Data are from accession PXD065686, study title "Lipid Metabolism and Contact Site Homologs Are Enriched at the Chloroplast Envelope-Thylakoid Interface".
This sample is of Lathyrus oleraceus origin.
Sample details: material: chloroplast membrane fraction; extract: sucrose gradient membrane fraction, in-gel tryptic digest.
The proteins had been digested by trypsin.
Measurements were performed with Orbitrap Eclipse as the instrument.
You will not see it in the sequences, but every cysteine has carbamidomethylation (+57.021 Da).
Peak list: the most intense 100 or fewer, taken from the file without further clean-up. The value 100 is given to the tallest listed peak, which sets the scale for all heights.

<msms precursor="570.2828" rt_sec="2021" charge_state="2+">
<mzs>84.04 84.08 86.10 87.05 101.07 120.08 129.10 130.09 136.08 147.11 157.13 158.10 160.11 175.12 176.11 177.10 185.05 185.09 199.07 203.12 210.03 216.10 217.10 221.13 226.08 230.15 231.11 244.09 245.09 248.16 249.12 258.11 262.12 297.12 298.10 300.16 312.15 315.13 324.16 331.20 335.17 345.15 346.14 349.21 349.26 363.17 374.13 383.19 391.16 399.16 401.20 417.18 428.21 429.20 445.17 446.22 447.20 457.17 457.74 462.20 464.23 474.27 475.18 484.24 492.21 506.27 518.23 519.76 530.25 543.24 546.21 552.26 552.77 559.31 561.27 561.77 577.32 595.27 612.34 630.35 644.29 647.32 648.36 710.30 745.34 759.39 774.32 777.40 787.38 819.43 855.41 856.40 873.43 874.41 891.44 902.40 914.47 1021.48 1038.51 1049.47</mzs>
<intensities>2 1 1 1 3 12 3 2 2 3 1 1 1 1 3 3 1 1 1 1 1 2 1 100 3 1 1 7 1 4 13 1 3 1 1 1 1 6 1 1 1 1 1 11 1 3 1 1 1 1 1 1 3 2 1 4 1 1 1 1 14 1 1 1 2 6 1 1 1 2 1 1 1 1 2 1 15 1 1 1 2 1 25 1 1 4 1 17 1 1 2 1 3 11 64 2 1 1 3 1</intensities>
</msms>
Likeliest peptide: TFNEALDTTK
Chance of being right: 99%
Other candidates: none close
Molecular formula: C49H78N12O19 | Monoisotopic mass: 1138.5506 Da | Precursor error: +0.4 ppm | Share of listed intensity explained: 86% | Order not fixed by the main ion series: none
Fragment matches:
147.11: y1 +K
248.16: y2 +T
349.21: y3 +T
464.23: y4 +D
577.32: y5 +L
648.36: y6 +A
777.40: y7 +E
891.44: y8 +N
446.22: y8^2
1038.51: y9 +F
519.76: y9^2
249.12: b2 +TF
363.17: b3 +N
492.21: b4 +E
129.10: y1-H2O
130.09: y1-NH3
230.15: y2-H2O
331.20: y3-H2O
559.31: y5-H2O
630.35: y6-H2O
759.39: y7-H2O
873.43: y8-H2O
874.41: y8-NH3
1021.48: y9-NH3
231.11: b2-H2O
345.15: b3-H2O
346.14: b3-NH3
475.18: b4-NH3
546.21: b5-NH3
221.13: a2
335.17: a3
561.27: p-H2O^2
561.77: p-NH3^2
216.10: internal NE-CO
226.08: internal NE-H2O
244.09: internal NE
262.12: internal FN
297.12: internal NEA-H2O
300.16: internal ALD
315.13: internal NEA
391.16: internal FNE
401.20: internal ALDT
428.21: internal NEAL
429.20: internal EALD
462.20: internal FNEA
84.04: imm(E-H2O)
84.08: imm(K-NH3)
86.10: imm(L/I)
87.05: imm(N)
120.08: imm(F)